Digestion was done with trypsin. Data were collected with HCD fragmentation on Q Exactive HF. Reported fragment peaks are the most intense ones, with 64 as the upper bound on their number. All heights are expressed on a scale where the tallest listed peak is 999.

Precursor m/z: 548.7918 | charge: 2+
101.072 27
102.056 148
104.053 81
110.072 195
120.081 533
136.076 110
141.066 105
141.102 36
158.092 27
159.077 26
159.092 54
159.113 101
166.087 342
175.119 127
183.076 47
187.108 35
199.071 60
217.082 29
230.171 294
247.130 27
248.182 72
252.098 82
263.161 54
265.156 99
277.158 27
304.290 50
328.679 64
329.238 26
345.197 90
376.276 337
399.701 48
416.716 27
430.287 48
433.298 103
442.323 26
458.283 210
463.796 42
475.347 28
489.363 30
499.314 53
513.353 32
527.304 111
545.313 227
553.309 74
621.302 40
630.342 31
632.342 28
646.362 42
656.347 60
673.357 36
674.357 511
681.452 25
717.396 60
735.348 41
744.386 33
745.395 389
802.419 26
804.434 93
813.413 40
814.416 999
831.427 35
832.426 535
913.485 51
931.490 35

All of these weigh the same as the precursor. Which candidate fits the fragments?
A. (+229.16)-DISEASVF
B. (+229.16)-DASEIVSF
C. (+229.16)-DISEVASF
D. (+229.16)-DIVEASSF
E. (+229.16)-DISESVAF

Choose A, (+229.16)-DISEASVF. How many b and y ions does each candidate match? 9 for A, 4 for B, 6 for C, 4 for D and 6 for E.

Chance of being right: 99%
Peak annotations:
* 102.056 = immonium E
* 120.081 = immonium F
* 141.066 = internal AS-H2O
* 159.077 = internal AS
* 159.113 = internal SV-CO
* 166.087 = y1
* 187.108 = internal SV
* 199.071 = internal SE-H2O
* 217.082 = internal SE
* 230.171 = whole tag
* 265.156 = y2
* 345.197 = b1
* 430.287 = a2
* 458.283 = b2
* 527.304 = b3-H2O
* 545.313 = b3
* 646.362 = a4
* 656.347 = b4-H2O
* 674.357 = b4
* 717.396 = a5
* 745.395 = b5
* 804.434 = a6
* 814.416 = b6-H2O
* 832.426 = b6
* 913.485 = b7-H2O
* 931.490 = b7